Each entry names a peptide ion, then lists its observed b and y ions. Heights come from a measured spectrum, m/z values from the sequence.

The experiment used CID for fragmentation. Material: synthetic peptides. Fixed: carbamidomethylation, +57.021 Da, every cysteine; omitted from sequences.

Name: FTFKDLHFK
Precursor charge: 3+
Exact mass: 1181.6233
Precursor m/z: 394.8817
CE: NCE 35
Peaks
147.113, 2 y1
216.124, 6 y3++
249.123, 9 b2
272.666, 100 y4++
294.181, 8 y2
330.179, 2 y5++
376.703, 7 b6++
431.240, 11 y3
445.232, 4 b7++
467.761, 43 y7++
518.766, 25 b8++
524.287, 13 b4
544.324, 2 y4
639.314, 30 b5
659.351, 6 y5
787.446, 1 y6
$$$$

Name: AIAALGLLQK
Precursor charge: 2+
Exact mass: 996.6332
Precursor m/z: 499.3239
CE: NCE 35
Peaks
147.113, 2 y1
185.128, 26 b2
256.166, 16 b3
275.171, 7 y2
327.203, 36 b4
336.226, 2 y6++
388.255, 10 y3
407.263, 13 y8++
440.287, 75 b5
463.805, 3 y9++
558.361, 100 y5
610.392, 18 b7
671.445, 37 y6
723.476, 11 b8
742.482, 20 y7
813.519, 78 y8
851.535, 18 b9
$$$$

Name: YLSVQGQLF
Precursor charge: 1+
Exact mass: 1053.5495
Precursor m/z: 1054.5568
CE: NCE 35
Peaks
364.187, 4 b3
463.255, 4 b4
591.314, 19 b5
592.309, 27 y5
648.335, 10 b6
691.377, 10 y6
776.394, 30 b7
778.409, 27 y7
889.478, 100 b8
891.493, 3 y8
$$$$